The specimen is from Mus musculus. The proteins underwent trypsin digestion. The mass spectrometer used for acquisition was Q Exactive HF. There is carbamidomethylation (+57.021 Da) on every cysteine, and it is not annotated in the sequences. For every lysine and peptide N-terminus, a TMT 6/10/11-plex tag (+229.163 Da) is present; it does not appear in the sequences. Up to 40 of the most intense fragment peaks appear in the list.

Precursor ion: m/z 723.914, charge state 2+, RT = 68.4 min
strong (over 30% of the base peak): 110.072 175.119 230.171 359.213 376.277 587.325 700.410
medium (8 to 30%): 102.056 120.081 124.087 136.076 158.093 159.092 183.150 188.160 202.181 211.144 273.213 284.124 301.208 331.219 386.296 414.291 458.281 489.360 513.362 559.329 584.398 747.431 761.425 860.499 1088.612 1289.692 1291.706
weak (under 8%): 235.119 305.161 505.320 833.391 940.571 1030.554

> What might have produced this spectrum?
EVELPLTNFR (prob. 0.99)

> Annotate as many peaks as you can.
y1 175.12, y7 860.50, y9 1088.61, b1 359.21, b2 458.28, b3 587.33, b4 700.41, y1-NH3 158.09, y2-NH3 305.16, a1 331.22, a3 559.33, immonium E 102.06, immonium F 120.08, cleaved tag 230.17

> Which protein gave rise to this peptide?
E3 ubiquitin-protein ligase HECTD1 (Hectd1, Q69ZR2), residues 1836 to 1845.

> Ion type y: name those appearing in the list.
y1, y7 and y9.

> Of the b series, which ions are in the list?
b1, b2, b3 and b4.